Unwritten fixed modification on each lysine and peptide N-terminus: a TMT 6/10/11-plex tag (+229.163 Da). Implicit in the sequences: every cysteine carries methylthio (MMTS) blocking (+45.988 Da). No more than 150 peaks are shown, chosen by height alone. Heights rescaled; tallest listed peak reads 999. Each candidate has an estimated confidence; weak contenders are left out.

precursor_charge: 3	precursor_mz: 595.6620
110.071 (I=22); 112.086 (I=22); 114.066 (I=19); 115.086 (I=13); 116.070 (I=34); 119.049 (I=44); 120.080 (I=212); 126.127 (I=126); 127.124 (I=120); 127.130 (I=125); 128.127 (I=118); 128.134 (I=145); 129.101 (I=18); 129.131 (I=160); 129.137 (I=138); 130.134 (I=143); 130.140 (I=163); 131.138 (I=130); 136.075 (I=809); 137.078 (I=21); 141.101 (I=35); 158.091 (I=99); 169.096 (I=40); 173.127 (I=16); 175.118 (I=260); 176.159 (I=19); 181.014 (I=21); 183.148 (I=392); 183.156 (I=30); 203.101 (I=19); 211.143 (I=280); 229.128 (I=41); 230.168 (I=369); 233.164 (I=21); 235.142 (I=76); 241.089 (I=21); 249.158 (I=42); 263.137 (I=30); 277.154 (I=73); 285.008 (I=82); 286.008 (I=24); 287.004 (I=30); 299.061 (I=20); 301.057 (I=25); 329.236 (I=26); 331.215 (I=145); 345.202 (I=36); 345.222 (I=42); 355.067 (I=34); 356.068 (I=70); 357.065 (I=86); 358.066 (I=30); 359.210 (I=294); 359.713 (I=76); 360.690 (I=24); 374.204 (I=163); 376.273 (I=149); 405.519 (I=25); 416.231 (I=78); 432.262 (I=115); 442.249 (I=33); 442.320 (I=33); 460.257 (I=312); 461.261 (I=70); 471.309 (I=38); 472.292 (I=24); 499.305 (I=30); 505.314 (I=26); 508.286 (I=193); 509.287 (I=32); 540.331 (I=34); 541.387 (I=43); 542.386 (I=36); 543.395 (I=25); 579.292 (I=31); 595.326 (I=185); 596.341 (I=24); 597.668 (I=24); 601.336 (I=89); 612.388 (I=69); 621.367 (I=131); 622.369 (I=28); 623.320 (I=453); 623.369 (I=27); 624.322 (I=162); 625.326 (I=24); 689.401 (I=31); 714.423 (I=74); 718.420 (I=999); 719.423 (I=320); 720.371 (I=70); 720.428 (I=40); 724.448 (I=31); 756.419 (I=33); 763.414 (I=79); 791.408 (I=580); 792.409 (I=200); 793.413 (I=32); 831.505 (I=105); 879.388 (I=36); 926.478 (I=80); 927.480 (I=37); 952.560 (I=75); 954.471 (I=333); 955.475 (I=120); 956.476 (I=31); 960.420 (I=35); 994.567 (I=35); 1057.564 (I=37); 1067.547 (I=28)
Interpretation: ETYPAYLPLYVAR
Confidence: high
Mods: only the fixed ones
Calculated mass: 1783.9712 Da
Error: -3.9 ppm
Intensity explained: 79%
Bond coverage: 11 of 12
Peak identities:
112.086	immonium R-NH3
126.127	reporter
127.124	reporter
127.130	reporter
128.127	reporter
128.134	reporter
129.131	reporter
129.137	reporter
130.134	reporter
130.140	reporter
131.138	reporter
136.075	immonium Y
137.078	immonium Y+i
141.101	internal PA-CO
158.091	y1-NH3
169.096	internal PA
175.118	y1
183.148	internal LP-CO
211.143	internal LP
229.128	y2-NH3
230.168	cleaved tag
235.142	internal YV-CO
249.158	internal YL-CO
263.137	internal YV
277.154	internal YL
331.215	a1
345.222	y3
359.210	b1
374.204	internal YLP
432.262	a2
442.249	b2-H2O
460.257	b2
461.261	b2+i
508.286	y4
509.287	y4+i
621.367	y5
622.369	y5+i
623.320	b3
624.322	b3+i
625.326	b3+2i
718.420	y6
719.423	y6+i
720.371	b4
720.428	y6+2i
763.414	a5
791.408	b5
792.409	b5+i
793.413	b5+2i
831.505	y7
926.478	a6
927.480	a6+i
954.471	b6
955.475	b6+i
956.476	b6+2i
994.567	y8
1067.547	b7

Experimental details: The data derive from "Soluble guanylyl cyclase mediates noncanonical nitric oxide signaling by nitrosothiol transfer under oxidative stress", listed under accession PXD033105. Species listed for the study: Mus musculus and Rattus norvegicus. The study asks how soluble guanylyl cyclase (GC1) alpha subunit transfers nitrosothiols to other proteins (transnitrosation) under oxidative stress, including to oxidized thioredoxin 1 and RhoA. Cysteine S-nitrosation targets were identified by TMT-labelled quantitative proteomics with biotin-switch enrichment of modified peptides. Digestion protease: trypsin. Instrument | Q Exactive HF.